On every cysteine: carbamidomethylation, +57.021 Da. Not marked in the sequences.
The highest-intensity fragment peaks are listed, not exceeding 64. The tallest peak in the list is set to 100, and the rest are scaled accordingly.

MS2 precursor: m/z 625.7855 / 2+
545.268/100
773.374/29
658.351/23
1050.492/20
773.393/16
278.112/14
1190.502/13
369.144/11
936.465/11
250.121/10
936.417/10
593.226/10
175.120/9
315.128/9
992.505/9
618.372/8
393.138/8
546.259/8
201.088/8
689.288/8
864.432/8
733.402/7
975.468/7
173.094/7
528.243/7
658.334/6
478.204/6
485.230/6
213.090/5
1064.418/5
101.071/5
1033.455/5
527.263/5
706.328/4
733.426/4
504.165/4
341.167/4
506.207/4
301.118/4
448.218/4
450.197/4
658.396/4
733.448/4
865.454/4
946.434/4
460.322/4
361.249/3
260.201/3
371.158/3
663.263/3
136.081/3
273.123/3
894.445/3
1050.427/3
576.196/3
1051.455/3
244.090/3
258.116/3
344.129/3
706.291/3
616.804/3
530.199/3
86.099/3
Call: AENYDIPSADR (0.99)
PTMs: none
Calculated monoisotopic mass: 1249.5575 Da
Error: -0.8 ppm
Backbone bonds with an ion: 7 of 10
Neutral mass: 1249.556 Da
Order not shown by the fragments: A1-E2, S8-D10
Annotated peaks: Imm-L/I 86.099; a2 173.094; y1 175.120; b2 201.088; int(NY-CO) 250.121; y2-NH3 273.123; int(NY) 278.112; b3 315.128; int(PSAD) 371.158; int(NYD) 393.138; y4 448.218; y5-H2O 527.263; y5-NH3 528.243; y5 545.268; b5-NH3 576.196; b5 593.226; y6 658.351; b6-NH3 689.288; b6 706.291; y7 773.374; y9-NH3 1033.455; y9 1050.492

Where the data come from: The sample material stems from Homo sapiens. Peptides were generated by digestion with trypsin. The instrument in this experiment was TripleTOF 5600.